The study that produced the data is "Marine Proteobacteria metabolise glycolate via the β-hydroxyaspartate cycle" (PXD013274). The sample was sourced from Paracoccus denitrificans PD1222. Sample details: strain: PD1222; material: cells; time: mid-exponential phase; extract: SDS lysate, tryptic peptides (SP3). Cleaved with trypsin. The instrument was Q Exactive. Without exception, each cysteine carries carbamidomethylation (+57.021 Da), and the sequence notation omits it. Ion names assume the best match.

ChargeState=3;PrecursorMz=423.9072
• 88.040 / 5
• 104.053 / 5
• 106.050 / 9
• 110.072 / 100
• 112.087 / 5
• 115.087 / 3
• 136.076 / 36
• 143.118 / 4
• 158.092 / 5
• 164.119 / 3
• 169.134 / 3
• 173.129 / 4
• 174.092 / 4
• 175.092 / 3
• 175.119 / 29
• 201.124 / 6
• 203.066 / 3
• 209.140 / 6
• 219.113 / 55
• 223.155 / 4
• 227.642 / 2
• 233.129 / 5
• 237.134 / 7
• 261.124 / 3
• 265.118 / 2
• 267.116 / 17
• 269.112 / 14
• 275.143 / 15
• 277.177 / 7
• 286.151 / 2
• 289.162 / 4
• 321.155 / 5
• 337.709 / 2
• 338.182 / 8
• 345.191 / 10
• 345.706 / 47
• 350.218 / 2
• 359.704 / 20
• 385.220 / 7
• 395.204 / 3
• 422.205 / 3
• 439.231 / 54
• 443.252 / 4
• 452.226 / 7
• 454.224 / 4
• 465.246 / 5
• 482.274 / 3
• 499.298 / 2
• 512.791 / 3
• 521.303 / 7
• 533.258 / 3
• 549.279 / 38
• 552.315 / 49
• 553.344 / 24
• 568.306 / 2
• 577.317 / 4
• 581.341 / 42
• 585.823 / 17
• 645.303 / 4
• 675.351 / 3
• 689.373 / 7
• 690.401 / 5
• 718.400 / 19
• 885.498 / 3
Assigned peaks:
y1	175.12
y2	338.18
y3	439.23
y4	552.32
y5	689.37
y5++	345.19
y7	885.50
y7++	443.25
y8++	521.30
y9++	585.82
b3	385.22
b4	482.27
b5	581.34
b6	718.40
b6++	359.70
y1-NH3	158.09
y2-NH3	321.16
y3-NH3	422.21
y8-NH3++	512.79
b4-NH3	465.25
b4-NH3++	233.13
a2	201.12
a5	553.34
a6	690.40
VH-CO internal	209.14
VH internal	237.13
TY internal	265.12
ER internal	286.15
VHI internal	350.22
imm(H)	110.07
imm(R-NH3)	112.09
imm(Y)	136.08
Interpretation: VERPVHITYR, very strong, 99%
Molecular formula: C57H92N18O15
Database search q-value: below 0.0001
From protein: SufBD protein (Pden_3967, A1B939)
Protein positions: 173-182